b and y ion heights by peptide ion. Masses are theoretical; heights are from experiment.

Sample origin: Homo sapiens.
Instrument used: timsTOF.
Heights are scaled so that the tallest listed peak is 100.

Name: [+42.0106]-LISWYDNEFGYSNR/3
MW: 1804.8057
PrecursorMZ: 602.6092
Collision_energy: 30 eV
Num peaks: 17
269.186 56 b(2)
298.643 98 y(5)^2+
356.218 32 b(3)
372.177 45 y(6)^2+
376.194 32 y(3)
436.698 93 y(7)^2+
539.257 94 y(4)
542.297 86 b(4)
596.279 100 y(5)
705.361 55 b(5)
743.347 73 y(6)
820.388 89 b(6)
872.390 44 y(7)
934.430 39 b(7)
1063.473 45 b(8)
1101.460 60 y(9)
1264.523 24 y(10)

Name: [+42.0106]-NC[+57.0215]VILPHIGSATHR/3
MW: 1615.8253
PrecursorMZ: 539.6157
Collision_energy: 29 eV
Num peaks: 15
416.160 41 b(3)
439.733 49 y(8)^2+
488.260 57 y(9)^2+
523.776 47 b(9)^2+
544.802 37 y(10)^2+
571.295 32 y(5)
601.344 84 y(11)^2+
628.316 57 y(6)
650.878 43 y(12)^2+
721.864 100 b(13)^2+
730.893 56 y(13)^2+
739.381 48 b(6)
741.400 58 y(7)
878.459 62 y(8)
975.512 52 y(9)

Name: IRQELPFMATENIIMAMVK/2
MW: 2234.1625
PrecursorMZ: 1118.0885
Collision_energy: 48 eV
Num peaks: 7
527.294 100 b(4)
579.299 66 y(5)
640.378 71 b(5)
692.383 41 y(6)
919.510 60 y(8)
1086.576 68 b(9)
1595.799 41 y(14)

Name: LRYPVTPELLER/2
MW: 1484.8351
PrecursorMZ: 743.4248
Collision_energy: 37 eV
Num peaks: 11
270.192 38 b(2)
417.246 74 y(3)
433.256 83 b(3)
530.330 73 y(4)
730.425 63 b(6)
857.473 50 y(7)
956.520 100 b(8)
1053.594 54 y(9)
1069.604 79 b(9)
1216.657 30 y(10)
1311.731 48 b(11)

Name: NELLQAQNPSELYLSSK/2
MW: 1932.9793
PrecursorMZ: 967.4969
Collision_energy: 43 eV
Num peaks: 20
244.093 57 b(2)
321.177 45 y(3)
357.177 100 b(3)
434.261 17 y(4)
470.261 24 b(4)
597.324 60 y(5)
598.320 11 b(5)
669.357 20 b(6)
710.408 18 y(6)
797.415 21 b(7)
839.451 34 y(7)
911.458 39 b(8)
926.483 41 y(8)
1023.536 40 y(9)
1137.579 15 y(10)
1224.585 15 b(11)
1265.637 32 y(11)
1336.674 19 y(12)
1337.670 29 b(12)
1464.733 31 y(13)

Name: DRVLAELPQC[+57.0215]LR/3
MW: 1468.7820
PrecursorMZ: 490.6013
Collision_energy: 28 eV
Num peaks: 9
288.203 100 y(2)
337.176 96 y(5)^2+
448.234 74 y(3)
555.325 66 b(5)
576.292 72 y(4)
673.345 34 y(5)
684.367 88 b(6)
786.429 50 y(6)
797.452 75 b(7)

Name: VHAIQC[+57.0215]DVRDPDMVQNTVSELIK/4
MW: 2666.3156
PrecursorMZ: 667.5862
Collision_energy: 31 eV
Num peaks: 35
237.135 33 b(2)
260.197 19 y(2)
308.172 10 b(3)
373.281 22 y(3)
412.690 18 b(7)^2+
421.256 23 b(4)
502.324 12 y(4)
516.290 32 y(9)^2+
540.274 25 b(9)^2+
549.314 21 b(5)
565.824 18 y(10)^2+
589.356 100 y(5)
597.788 18 b(10)^2+
646.314 31 b(11)^2+
688.424 50 y(6)
703.828 93 b(12)^2+
709.345 16 b(6)
737.385 26 y(13)^2+
769.348 96 b(13)^2+
789.472 37 y(7)
818.882 51 b(14)^2+
824.372 12 b(7)
882.911 13 b(15)^2+
903.515 37 y(8)
923.440 14 b(8)
939.933 24 b(16)^2+
979.996 21 y(17)^2+
1031.573 25 y(9)
1039.991 24 b(18)^2+
1060.012 16 y(18)^2+
1079.542 18 b(9)
1124.041 11 y(19)^2+
1130.642 20 y(10)
1148.028 16 b(20)^2+
1194.568 13 b(10)

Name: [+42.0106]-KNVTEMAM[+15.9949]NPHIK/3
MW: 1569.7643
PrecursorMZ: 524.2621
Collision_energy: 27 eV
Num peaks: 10
373.181 100 b(6)^2+
378.197 49 y(6)^2+
413.716 75 y(7)^2+
614.314 20 b(5)
656.295 37 b(11)^2+
700.837 22 y(12)^2+
745.355 76 b(6)
755.387 18 y(6)
816.392 68 b(7)
826.424 47 y(7)

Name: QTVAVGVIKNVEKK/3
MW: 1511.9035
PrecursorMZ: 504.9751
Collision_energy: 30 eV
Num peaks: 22
252.163 22 y(4)^2+
275.208 100 y(2)
373.232 28 y(6)^2+
400.219 19 b(4)
404.250 20 y(3)
429.774 23 y(7)^2+
479.308 15 y(8)^2+
499.287 40 b(5)
507.819 67 y(9)^2+
556.309 18 b(6)
557.353 55 y(10)^2+
592.872 22 y(11)^2+
617.362 6 y(5)
642.406 49 y(12)^2+
683.906 37 b(13)^2+
745.457 53 y(6)
768.461 19 b(8)
858.541 20 y(7)
896.556 13 b(9)
957.609 15 y(8)
1014.631 71 y(9)
1113.699 10 y(10)

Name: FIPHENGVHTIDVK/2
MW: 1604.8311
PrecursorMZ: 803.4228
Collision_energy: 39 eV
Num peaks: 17
246.181 74 y(2)
361.208 62 y(3)
495.271 54 b(4)
575.340 42 y(5)
624.314 46 b(5)
712.399 43 y(6)
738.357 62 b(6)
795.378 64 b(7)
868.489 41 y(8)
894.447 23 b(8)
982.532 100 y(9)
1031.506 31 b(9)
1111.574 21 y(10)
1132.553 57 b(10)
1248.633 34 y(11)
1345.686 21 y(12)
1360.664 23 b(12)

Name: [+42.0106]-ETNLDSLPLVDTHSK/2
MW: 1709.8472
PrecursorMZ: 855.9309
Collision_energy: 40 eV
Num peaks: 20
234.145 6 y(2)
371.204 9 y(3)
387.151 37 b(3)
472.251 23 y(4)
500.235 19 b(4)
587.278 37 y(5)
615.262 40 b(5)
686.347 32 y(6)
702.294 12 b(6)
799.431 27 y(7)
815.378 14 b(7)
896.484 100 y(8)
912.431 24 b(8)
1009.568 9 y(9)
1096.600 43 y(10)
1124.583 11 b(10)
1211.627 19 y(11)
1239.610 10 b(11)
1324.711 13 y(12)
1438.754 9 y(13)

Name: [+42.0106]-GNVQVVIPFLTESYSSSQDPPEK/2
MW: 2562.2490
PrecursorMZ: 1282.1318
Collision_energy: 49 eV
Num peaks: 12
214.082 100 b(2)
441.209 20 b(4)
470.261 29 y(4)
540.278 80 b(5)
585.288 48 y(5)
639.346 61 b(6)
713.346 89 y(6)
752.430 29 b(7)
800.378 43 y(7)
887.411 23 y(8)
1109.635 41 b(10)
1224.538 16 y(11)

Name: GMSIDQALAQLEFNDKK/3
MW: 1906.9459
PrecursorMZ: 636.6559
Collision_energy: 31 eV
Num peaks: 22
275.208 30 y(2)
276.101 38 b(3)
326.177 53 y(5)^2+
390.235 23 y(3)
504.278 60 y(4)
546.788 64 y(9)^2+
603.330 60 y(10)^2+
638.848 46 y(11)^2+
651.346 38 y(5)
702.878 51 y(12)^2+
703.308 17 b(7)
760.391 85 y(13)^2+
780.389 37 y(6)
816.392 21 b(8)
816.933 38 y(14)^2+
860.449 100 y(15)^2+
893.473 37 y(7)
1015.488 27 b(10)
1021.531 50 y(8)
1092.568 20 y(9)
1205.652 24 y(10)
1276.690 23 y(11)

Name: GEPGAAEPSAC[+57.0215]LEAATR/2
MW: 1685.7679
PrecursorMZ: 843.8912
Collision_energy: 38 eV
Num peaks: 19
276.167 68 y(2)
341.146 56 b(4)
412.183 26 b(5)
483.220 53 b(6)
547.283 35 y(5)
612.262 100 b(7)
660.367 43 y(6)
709.315 14 b(8)
820.398 10 y(7)
891.435 23 y(8)
978.467 25 y(9)
1075.520 17 y(10)
1204.563 28 y(11)
1269.542 13 b(13)
1275.600 14 y(12)
1340.579 37 b(14)
1346.637 25 y(13)
1403.658 18 y(14)
1500.711 17 y(15)